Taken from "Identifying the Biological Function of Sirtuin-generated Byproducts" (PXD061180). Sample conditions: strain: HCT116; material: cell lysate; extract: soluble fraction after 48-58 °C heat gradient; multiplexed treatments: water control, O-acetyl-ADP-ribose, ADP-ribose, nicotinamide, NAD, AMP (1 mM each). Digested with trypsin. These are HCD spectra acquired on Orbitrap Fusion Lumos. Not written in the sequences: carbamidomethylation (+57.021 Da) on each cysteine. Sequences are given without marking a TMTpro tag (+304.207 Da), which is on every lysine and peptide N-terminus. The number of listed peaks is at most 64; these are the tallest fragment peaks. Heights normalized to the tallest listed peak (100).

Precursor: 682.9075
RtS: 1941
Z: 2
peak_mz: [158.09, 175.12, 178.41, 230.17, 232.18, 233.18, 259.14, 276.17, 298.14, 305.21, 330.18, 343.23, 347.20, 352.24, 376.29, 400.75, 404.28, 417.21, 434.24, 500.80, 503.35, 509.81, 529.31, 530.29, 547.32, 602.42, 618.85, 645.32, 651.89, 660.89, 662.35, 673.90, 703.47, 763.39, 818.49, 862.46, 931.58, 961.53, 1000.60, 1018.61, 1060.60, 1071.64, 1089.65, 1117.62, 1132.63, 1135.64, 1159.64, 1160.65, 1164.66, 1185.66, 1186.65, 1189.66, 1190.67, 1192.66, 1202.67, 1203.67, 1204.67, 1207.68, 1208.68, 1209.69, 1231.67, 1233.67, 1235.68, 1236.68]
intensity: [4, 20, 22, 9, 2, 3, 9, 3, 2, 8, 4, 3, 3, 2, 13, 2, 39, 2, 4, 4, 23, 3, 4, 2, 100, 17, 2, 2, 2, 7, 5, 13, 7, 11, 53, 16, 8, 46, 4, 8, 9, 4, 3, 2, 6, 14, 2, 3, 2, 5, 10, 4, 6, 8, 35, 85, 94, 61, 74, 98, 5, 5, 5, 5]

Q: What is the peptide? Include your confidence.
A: VVVTDLSATR
Certainty: secure

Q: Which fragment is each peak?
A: y5 (547.32) | b5 (818.49) | y9 (961.53) | b1 (404.28) | b2 (503.35) | y1 (175.12) | b3 (602.42) | y8 (862.46) | a1 (376.29) | precursor-H2O++ (673.90) | y7 (763.39) | y2-NH3 (259.14) | intact tag (305.21) | b7 (1018.61) | b6 (931.58) | b4 (703.47) | y6 (662.35) | y3-NH3 (330.18) | b7-H2O (1000.60) | y4 (434.24) | b8-H2O (1071.64) | y1-NH3 (158.09) | y5-H2O (529.31) | y2 (276.17) | b8 (1089.65) | y3 (347.20) | y4-NH3 (417.21) | y6-NH3 (645.32) | y5-NH3 (530.29)

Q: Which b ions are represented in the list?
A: b1, b2, b3, b4, b5, b6, b7 and b8.